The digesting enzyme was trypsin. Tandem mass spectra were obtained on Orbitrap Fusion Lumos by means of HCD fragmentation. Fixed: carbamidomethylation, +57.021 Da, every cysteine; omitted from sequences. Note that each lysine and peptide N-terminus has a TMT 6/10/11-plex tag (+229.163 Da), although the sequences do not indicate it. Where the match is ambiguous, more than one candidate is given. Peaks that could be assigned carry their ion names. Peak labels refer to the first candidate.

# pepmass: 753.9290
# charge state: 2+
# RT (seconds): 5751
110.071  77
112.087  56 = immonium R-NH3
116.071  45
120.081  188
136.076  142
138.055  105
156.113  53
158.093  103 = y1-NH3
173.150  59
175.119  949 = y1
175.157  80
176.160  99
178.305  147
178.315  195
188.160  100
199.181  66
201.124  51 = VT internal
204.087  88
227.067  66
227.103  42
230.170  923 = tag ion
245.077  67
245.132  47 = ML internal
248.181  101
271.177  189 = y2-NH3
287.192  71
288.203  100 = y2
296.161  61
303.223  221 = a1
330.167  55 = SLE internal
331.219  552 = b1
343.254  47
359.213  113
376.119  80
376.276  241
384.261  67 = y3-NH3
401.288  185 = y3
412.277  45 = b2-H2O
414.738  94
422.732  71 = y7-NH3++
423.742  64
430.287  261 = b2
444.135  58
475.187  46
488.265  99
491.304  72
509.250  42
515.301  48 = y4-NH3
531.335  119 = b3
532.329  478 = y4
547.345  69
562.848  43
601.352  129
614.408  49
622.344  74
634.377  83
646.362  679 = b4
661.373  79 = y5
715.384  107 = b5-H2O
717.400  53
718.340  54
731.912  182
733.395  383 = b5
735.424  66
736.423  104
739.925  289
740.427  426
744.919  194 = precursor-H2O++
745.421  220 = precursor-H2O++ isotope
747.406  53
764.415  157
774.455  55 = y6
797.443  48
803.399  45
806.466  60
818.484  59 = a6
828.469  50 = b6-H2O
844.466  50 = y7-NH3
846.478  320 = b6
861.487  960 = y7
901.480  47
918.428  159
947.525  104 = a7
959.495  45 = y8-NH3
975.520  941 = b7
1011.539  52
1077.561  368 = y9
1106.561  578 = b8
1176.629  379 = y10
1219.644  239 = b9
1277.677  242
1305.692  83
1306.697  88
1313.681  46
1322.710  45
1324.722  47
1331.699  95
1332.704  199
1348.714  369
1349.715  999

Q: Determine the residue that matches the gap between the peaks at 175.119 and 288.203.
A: The separation is 113.084, consistent with leucine or isoleucine (L/I) at residue mass 113.084.

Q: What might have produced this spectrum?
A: TVTDSLEMLIR
Chance of being right: 90%
Alternatives: none found

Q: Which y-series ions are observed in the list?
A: y1, y2, y3, y4, y5, y6, y7, y9 and y10.

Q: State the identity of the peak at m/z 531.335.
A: At m/z 531.335 the ion is b3, which denotes the first 3 residues (TVT), charge 1+.

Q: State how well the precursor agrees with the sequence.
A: The mass error is +7.2 ppm, as the calculated m/z is 753.9236.

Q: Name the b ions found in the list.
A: b1, b2, b3, b4, b5, b6, b7, b8 and b9.